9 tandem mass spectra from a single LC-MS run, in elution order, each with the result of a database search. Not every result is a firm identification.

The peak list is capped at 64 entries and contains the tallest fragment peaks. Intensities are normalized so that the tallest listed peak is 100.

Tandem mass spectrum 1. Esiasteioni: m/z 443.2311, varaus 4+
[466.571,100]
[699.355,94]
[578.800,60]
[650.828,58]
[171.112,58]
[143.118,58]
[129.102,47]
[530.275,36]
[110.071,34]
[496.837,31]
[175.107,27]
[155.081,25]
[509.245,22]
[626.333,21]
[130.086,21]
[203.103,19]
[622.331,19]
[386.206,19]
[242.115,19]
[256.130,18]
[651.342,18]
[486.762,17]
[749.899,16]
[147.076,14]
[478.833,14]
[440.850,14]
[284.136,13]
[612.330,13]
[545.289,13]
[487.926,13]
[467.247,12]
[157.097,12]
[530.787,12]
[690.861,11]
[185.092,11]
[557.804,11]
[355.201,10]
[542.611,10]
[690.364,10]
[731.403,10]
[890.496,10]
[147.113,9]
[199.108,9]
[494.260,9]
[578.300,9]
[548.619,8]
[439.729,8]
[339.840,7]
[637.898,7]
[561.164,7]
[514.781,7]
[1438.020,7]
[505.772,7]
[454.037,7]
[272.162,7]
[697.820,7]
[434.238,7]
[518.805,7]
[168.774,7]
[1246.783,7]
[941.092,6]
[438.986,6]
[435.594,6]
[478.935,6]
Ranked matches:
  VATTPGSPSLGRHPGAHQ 99%
Peak labels: 110.071: immonium H | 143.118: a2 | 147.076: y1 | 155.081: internal PG | 157.097: internal SP-CO | 171.112: b2 | 175.107: internal TT-CO | 185.092: internal SP | 199.108: internal TP | 203.103: internal TT | 242.115: internal PGS | 256.130: internal TPG | 272.162: b3 | 284.136: y2 | 355.201: b4-H2O | 386.206: y11^3 | 466.571: y14^3 | 486.762: y9^2 | 509.245: y5 | 530.275: y10^2 | 578.800: y11^2 | 650.828: y13^2 | 699.355: y14^2

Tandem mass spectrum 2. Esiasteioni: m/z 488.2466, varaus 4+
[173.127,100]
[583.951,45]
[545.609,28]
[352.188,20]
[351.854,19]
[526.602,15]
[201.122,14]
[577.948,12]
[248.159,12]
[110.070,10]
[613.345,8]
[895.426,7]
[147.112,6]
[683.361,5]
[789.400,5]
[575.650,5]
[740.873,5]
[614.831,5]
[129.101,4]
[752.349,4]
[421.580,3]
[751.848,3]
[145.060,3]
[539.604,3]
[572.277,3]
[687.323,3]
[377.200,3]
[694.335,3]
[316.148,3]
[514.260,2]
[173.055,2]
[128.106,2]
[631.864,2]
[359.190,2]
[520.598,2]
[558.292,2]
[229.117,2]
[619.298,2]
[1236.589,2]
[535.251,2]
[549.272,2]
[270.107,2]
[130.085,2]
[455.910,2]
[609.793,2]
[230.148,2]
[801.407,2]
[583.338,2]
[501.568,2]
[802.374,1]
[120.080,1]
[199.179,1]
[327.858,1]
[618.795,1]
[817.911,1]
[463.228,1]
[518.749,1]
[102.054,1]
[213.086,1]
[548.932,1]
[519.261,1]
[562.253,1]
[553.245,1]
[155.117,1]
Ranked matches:
  SIDGPDHLRSASSLHETK 99%
Peak labels: 102.054: immonium E | 110.070: immonium H | 129.101: y1-H2O | 130.085: y1-NH3 | 145.060: internal DG-CO | 147.112: y1 | 173.055: internal DG | 173.127: a2 | 201.122: b2 | 213.086: internal PD | 229.117: internal ID | 230.148: y2-H2O | 248.159: y2 | 270.107: internal DGP | 316.148: b3 | 359.190: y3-H2O | 377.200: y3 | 455.910: y12^3 | 463.228: internal PDHL | 514.260: y4 | 526.602: y14^3 | 545.609: y15^3 | 558.292: y10^2 | 583.951: y16^3 | 609.793: b12-H2O^2 | 614.831: y11^2 | 618.795: b12^2 | 619.298: b12^2+i | 683.361: y12^2 | 740.873: y13^2 | 789.400: y14^2 | 801.407: y7 | 817.911: y15^2 | 1236.589: b12

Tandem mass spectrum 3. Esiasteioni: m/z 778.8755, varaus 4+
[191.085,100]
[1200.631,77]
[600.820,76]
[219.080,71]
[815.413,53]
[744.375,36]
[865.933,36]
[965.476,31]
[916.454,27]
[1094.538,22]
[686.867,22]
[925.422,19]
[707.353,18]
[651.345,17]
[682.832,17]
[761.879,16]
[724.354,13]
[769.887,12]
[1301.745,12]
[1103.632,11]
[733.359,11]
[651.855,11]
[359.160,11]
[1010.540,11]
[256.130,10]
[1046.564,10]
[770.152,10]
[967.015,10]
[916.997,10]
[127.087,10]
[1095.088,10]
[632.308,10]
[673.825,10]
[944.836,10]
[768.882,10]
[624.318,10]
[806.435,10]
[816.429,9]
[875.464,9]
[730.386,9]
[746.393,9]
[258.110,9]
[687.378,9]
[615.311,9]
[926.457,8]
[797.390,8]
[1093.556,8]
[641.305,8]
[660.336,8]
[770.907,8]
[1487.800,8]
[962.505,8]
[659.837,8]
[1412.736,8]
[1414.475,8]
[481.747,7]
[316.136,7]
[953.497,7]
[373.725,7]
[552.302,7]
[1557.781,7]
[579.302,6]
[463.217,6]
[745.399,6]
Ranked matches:
  M(ox)APGSSHLGAPASTTTAADATPSGSLARAGEAGK 90%
Peak labels: 191.085: a2 | 219.080: b2 | 256.130: internal PAS | 258.110: internal AAD | 316.136: b3 | 463.217: b10^2 | 552.302: y12^2 | 600.820: y13^2 | 641.305: b14^2 | 651.345: y14^2 | 686.867: y15^2 | 733.359: b8-CH4SO | 744.375: y16^2 | 815.413: y18^2 | 865.933: y19^2 | 916.454: y20^2 | 925.422: b10 | 965.476: y32^3 | 1094.538: y24^2 | 1200.631: y13

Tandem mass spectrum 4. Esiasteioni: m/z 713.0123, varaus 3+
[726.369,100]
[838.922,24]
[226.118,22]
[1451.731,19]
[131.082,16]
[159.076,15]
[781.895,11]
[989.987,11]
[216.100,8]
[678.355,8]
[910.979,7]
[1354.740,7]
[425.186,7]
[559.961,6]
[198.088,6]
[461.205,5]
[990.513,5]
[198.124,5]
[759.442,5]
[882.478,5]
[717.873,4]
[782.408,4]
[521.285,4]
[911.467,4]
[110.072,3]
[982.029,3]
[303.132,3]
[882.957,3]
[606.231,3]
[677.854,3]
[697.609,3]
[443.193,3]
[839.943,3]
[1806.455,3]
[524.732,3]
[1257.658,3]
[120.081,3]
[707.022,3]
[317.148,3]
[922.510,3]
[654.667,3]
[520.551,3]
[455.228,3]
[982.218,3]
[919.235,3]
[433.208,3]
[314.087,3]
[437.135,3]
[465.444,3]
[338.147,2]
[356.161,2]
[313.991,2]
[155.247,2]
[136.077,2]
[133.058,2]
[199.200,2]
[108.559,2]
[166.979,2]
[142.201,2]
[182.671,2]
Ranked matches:
  SAGTGSPQPPSFTYAQQREK 90%
Peak labels: 120.081: immonium F | 131.082: a2 | 136.077: immonium Y | 159.076: b2 | 198.088: b3-H2O | 198.124: internal PQ-CO | 216.100: b3 | 226.118: internal PQ | 303.132: internal GTGS | 317.148: b4 | 356.161: b5-H2O | 433.208: a6 | 443.193: b6-H2O | 461.205: b6 | 677.854: y11^2 | 707.022: p-H2O^3 | 726.369: y12^2 | 781.895: y13-NH3^2 | 838.922: y14^2 | 989.987: y18^2 | 1451.731: y12

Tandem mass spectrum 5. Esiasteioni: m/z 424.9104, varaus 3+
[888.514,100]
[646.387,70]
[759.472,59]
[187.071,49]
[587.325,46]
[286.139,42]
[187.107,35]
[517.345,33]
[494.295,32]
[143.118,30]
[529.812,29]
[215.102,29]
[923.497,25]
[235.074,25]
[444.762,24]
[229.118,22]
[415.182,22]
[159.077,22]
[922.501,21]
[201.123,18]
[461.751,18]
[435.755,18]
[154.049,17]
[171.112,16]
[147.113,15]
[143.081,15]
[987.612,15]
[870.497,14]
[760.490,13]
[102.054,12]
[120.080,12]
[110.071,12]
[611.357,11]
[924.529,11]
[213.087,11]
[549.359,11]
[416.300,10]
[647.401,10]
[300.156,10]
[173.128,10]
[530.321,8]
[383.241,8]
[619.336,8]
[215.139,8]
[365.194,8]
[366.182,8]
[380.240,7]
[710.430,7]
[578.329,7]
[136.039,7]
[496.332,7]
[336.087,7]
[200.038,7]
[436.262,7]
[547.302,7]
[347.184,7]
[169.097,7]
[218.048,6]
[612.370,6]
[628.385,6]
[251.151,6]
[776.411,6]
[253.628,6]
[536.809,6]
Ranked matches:
  VDAVEIETLRK 99%
Peak labels: 102.054: immonium E | 143.118: internal AV-CO | 147.113: y1 | 159.077: internal DA-CO | 171.112: internal AV | 187.071: internal DA | 187.107: a2 | 201.123: internal VE-CO | 215.102: b2 | 215.139: internal TL | 229.118: internal VE | 286.139: b3 | 300.156: internal AVE | 380.240: y6^2 | 415.182: internal DAVE | 416.300: y3 | 435.755: y7-H2O^2 | 444.762: y7^2 | 494.295: y8^2 | 517.345: y4 | 529.812: y9^2 | 587.325: y10^2 | 646.387: y5 | 759.472: y6 | 870.497: y7-H2O | 888.514: y7

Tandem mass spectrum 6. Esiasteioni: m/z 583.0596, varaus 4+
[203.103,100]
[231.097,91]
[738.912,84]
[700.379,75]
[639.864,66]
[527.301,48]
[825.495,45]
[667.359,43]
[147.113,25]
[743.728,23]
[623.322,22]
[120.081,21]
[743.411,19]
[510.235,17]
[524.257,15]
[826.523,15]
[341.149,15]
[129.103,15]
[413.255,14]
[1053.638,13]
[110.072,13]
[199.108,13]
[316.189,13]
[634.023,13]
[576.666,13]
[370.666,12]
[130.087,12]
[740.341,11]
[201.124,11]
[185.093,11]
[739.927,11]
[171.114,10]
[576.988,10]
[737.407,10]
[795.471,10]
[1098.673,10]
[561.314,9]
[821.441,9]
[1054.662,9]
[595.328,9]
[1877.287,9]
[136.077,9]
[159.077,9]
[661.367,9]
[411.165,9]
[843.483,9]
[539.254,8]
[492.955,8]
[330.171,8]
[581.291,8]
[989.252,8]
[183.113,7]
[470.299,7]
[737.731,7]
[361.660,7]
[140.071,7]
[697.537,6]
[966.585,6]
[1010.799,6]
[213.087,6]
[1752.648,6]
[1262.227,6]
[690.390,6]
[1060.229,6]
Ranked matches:
  TEVTGDHIPTPQDLPQRKPSL 90%
Peak labels: 110.072: immonium H | 159.077: internal TG | 171.114: internal PT-CO | 185.093: internal PS | 199.108: internal PT | 201.124: y2-H2O | 203.103: a2 | 213.087: b2-H2O | 231.097: b2 | 316.189: y3 | 330.171: b3 | 341.149: internal PQD | 361.660: b7-H2O^2 | 370.666: b7^2 | 411.165: internal TGDH | 413.255: y7^2 | 527.301: y9^2 | 639.864: y11^2 | 667.359: y18^3 | 690.390: y12^2 | 700.379: y19^3 | 738.912: y13^2 | 825.495: y7

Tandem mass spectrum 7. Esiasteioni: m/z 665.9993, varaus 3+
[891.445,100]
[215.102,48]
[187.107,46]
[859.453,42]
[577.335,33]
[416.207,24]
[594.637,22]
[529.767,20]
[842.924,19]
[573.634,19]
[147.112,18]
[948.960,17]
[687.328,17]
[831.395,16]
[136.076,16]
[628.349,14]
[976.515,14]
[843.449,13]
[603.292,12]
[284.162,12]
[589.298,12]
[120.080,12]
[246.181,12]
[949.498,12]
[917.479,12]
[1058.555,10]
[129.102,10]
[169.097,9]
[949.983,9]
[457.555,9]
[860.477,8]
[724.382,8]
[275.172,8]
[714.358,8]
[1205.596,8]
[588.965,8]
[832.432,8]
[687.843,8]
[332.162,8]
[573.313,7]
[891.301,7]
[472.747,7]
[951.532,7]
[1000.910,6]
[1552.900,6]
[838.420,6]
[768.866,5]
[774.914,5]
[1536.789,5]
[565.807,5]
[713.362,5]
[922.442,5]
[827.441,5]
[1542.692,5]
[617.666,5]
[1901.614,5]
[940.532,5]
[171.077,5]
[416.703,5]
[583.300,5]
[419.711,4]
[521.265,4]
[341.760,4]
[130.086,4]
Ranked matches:
  VDPGERLYDLNM(ox)PAYVK 99%
Peak labels: 129.102: y1-H2O | 130.086: y1-NH3 | 136.076: immonium Y | 147.112: y1 | 169.097: internal PA | 187.107: a2 | 215.102: b2 | 246.181: y2 | 284.162: a3 | 332.162: internal PAY | 419.711: y7^2 | 577.335: y5 | 594.637: y15^3 | 724.382: y6 | 838.420: y7 | 842.924: y14^2 | 859.453: y15-CH4SO^2 | 891.445: y15^2 | 948.960: y16^2

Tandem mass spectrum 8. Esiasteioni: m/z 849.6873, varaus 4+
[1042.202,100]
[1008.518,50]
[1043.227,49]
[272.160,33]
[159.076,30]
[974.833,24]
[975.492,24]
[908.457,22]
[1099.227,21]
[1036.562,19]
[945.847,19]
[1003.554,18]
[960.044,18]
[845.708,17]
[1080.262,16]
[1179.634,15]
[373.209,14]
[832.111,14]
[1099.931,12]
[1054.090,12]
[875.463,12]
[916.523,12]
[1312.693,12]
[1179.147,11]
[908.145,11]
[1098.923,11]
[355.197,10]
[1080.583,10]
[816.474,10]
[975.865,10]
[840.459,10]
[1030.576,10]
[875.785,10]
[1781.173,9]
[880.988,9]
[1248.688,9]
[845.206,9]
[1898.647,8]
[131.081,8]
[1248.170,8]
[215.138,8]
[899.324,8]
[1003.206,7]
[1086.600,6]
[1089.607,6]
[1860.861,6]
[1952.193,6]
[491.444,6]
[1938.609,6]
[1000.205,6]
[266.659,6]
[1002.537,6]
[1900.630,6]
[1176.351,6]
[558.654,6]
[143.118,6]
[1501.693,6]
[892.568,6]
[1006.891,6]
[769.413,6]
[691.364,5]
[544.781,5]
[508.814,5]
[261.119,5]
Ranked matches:
  TGITTSIVEHSYTSSAEAEASRLTATSIDRLK 60%
Peak labels: 131.081: a2 | 159.076: b2 | 272.160: b3 | 355.197: b4-H2O | 373.209: b4 | 880.988: y16^2 | 974.833: y27^3 | 1008.518: y28^3 | 1042.202: y29^3

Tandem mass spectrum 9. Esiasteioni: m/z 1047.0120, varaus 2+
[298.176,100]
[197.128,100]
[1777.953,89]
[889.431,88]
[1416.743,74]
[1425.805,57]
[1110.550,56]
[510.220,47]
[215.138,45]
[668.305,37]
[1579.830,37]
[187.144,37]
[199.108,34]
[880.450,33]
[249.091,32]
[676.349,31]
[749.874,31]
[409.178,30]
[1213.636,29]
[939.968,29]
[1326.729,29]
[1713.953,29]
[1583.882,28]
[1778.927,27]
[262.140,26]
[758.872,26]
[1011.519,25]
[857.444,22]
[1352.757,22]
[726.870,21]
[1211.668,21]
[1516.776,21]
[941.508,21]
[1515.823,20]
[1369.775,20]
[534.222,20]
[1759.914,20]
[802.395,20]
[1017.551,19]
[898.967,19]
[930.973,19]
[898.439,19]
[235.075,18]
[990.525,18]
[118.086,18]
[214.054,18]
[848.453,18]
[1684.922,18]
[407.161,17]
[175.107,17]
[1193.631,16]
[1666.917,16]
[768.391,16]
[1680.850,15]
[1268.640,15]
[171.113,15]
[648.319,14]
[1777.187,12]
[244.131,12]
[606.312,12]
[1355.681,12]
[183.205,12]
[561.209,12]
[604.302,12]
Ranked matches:
  LTTPTYGDLNHLVSATM(ox)SGV 90%
Peak labels: 118.086: y1 | 175.107: y2 | 187.144: a2 | 197.128: b2-H2O | 215.138: b2 | 244.131: y3-H2O | 262.140: y3 | 298.176: b3-H2O | 407.161: internal SATM(ox) | 409.178: y4 | 510.220: y5 | 534.222: internal PTYGD | 668.305: y7 | 880.450: y9 | 889.431: y17^2

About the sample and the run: Species of origin: Homo sapiens. Precursor fragmentation: HCD.